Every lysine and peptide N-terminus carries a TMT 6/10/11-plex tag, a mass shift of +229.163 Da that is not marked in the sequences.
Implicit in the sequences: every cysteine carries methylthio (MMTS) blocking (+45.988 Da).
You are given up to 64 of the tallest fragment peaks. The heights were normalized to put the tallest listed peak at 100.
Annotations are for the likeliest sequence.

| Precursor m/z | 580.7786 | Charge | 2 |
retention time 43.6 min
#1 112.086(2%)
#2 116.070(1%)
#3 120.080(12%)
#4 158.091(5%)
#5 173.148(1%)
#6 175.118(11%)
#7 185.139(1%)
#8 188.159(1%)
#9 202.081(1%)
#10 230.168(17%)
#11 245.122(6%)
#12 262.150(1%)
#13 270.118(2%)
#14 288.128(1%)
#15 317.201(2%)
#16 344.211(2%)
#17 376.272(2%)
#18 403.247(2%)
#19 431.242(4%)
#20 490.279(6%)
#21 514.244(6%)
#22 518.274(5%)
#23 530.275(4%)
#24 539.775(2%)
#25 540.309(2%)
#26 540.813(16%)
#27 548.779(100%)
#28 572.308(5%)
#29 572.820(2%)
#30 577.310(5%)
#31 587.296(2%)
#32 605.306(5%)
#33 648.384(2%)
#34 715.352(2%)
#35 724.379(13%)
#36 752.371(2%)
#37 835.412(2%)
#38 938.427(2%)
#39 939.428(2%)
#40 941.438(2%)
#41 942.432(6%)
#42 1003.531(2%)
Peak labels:
175.118,y(1) +R
262.150,y(2) +S
317.201,b(1) +S
431.242,b(2) +N
518.274,b(3) +S
605.306,b(4) +S
752.371,b(5) +F
158.091,y(1)-NH3
245.122,y(2)-NH3
270.118,y(4)-NH3++
587.296,b(4)-H2O
835.412,b(6)-CH4SO
403.247,a(2)
490.279,a(3)
577.310,a(4)
724.379,a(5)
548.779,parent-CH4SO++
112.086,immonium R-NH3
120.080,immonium F
230.168,whole tag
Interpretation: SNSSFM[Oxidation]SR, probability 99%
Formula: C44[13C]4H78N13[15N]O17S
Precursor error: -5.9 ppm
Explained intensity: 75%
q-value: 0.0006
Neutral mass: 1159.543 Da
Order not fixed by the main ion series: none

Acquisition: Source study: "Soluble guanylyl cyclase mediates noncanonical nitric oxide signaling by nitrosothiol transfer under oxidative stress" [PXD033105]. The study covers Mus musculus and Rattus norvegicus. Digested with trypsin. The mass spectrometer was Q Exactive HF.